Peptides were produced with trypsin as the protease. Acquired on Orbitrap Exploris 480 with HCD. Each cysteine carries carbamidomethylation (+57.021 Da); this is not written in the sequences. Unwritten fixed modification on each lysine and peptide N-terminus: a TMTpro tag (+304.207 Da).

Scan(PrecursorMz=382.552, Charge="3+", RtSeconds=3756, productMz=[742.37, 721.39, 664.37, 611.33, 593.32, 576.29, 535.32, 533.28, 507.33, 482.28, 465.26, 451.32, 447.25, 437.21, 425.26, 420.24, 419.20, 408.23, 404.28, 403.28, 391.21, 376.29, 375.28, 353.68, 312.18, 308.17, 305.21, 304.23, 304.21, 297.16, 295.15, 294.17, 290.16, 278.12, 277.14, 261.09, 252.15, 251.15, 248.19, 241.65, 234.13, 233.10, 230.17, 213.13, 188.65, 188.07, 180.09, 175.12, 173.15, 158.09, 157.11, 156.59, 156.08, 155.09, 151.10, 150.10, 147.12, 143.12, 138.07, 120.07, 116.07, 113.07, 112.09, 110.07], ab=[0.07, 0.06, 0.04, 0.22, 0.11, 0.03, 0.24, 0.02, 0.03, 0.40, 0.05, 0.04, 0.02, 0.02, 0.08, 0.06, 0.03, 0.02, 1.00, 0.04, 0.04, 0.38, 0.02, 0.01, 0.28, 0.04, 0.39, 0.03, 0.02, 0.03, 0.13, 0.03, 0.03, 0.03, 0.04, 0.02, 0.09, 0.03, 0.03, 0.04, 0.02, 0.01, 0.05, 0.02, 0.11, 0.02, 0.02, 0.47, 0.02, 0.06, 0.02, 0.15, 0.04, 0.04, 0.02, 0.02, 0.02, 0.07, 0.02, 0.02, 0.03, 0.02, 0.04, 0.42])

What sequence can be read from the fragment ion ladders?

For the precursor at m/z 382.552 in charge state 3+, the neutral mass is 1144.634 Da.

The y-ion series, read from the C-terminus, with a start of 19.018 (water plus a proton):
y1 175.12: +156.10 = R
y2 312.18: +137.06 = H
y3 425.26: +113.08 = L/I
y4 482.28: +57.02 = G
y5 611.33: +129.05 = E
y6 742.37: +131.04 = M
End of the y ladder to MH+: 403.27 = V with the terminal +304.21

Starting from a proton (1.007), the b series reads from the N-terminus:
b1 404.28: +403.27 = V with the terminal +304.21
b2 535.32: +131.04 = M
b3 664.37: +129.05 = E
b4 721.39: +57.02 = G
MH+ minus water minus the last b ion: 406.24 = residues not identified by this step

The match is VMEGLHR (calculated mass 1144.635 Da). Caveat: nothing in these steps tells L from I.

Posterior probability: 0.99
Peak assignments:
175.12 y1
312.18 y2
156.59 y2++
425.26 y3
213.13 y3++
482.28 y4
241.65 y4++
611.33 y5
742.37 y6
404.28 b1
535.32 b2
664.37 b3
721.39 b4
157.11 y1-H2O
158.09 y1-NH3
294.17 y2-H2O
295.15 y2-NH3
408.23 y3-NH3
465.26 y4-NH3
593.32 y5-H2O
297.16 y5-H2O++
376.29 a1
507.33 a2
233.10 internal-ME-CO
251.15 internal-LH
261.09 internal-ME
308.17 internal-GLH
437.21 internal-EGLH
110.07 imm. H
112.09 imm. R-NH3
305.21 whole tag